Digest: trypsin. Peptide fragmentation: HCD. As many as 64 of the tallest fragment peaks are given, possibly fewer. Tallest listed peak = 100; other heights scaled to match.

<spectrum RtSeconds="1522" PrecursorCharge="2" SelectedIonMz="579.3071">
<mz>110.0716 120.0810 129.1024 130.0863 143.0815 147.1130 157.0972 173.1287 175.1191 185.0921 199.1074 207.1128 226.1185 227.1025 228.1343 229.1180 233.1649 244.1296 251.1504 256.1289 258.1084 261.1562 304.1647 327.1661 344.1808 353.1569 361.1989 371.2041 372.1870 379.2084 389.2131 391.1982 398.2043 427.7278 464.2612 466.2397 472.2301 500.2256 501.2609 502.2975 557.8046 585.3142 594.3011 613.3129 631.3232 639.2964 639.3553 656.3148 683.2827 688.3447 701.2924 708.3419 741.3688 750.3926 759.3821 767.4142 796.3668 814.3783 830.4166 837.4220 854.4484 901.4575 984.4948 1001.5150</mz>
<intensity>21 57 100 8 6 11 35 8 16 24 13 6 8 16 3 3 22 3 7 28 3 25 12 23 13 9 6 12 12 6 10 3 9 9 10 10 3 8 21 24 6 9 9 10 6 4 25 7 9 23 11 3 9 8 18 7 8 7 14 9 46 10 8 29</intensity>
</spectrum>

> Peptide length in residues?
It has 9 residues.

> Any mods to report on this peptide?
Yes, the peptide bears carbamylation on the N-terminus.

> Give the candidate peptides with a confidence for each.
(carb)-IFSQHLQNK
Confidence: 85%

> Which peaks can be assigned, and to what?
110.0716 is imm. H, 120.0810 is imm. F, 129.1024 is a1+, 130.0863 is y1-NH3+, 147.1130 is y1+, 157.0972 is b1+, 244.1296 is y2-NH3+, 251.1504 is int(HL), 261.1562 is y2+, 304.1647 is b2+, 353.1569 is int(SQH), 371.2041 is y3-H2O+, 372.1870 is y3-NH3+, 379.2084 is int(QHL), 389.2131 is y3+, 391.1982 is b3+, 427.7278 is y7++, 466.2397 is int(SQHL), 500.2256 is int(FSQH), 501.2609 is y8++, 502.2975 is y4+, 639.3553 is y5+, 656.3148 is b5+, 750.3926 is y6-NH3+, 767.4142 is y6+, 837.4220 is y7-NH3+, 854.4484 is y7+, 984.4948 is y8-NH3+, 1001.5150 is y8+

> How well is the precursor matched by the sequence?
Referenced to the computed m/z of 579.3067, the error is +0.6 ppm.

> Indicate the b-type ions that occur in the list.
b1, b2, b3 and b5.

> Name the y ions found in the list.
y1, y2, y3, y4, y5, y6, y7 and y8.

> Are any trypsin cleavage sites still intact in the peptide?
No missed cleavages.